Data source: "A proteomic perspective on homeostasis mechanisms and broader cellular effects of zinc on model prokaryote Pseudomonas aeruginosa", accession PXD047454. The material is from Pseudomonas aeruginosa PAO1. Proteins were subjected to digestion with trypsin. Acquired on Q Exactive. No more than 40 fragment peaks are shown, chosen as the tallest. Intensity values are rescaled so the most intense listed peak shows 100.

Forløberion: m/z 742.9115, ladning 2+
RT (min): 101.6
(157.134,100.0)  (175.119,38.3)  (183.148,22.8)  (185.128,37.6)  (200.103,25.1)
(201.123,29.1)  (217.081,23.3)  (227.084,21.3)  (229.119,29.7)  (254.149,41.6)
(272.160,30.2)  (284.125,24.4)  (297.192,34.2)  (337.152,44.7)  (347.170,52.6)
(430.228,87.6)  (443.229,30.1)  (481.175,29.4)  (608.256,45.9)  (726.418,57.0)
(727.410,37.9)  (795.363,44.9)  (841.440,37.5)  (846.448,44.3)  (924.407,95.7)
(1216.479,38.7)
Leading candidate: QAFLALDPAKPADK, 0.90
Modified residues: none
Molecular formula: C68H109N17O20
Precursor mass error: +3.3 ppm
Share of listed intensity explained: 32%
Backbone bonds with an ion: 5 of 13
Taxon: Pseudomonas aeruginosa
Measured neutral mass: 1483.808 Da
Stretches of unproven order: Q1-A2, L4-L6, P8-K10, P11-K14
Peak labels: 200.10 b2 | 284.13 internal-DPA | 297.19 internal-PAK | 347.17 b3 | 430.23 y4 | 443.23 b4-NH3 | 726.42 y7 | 841.44 y8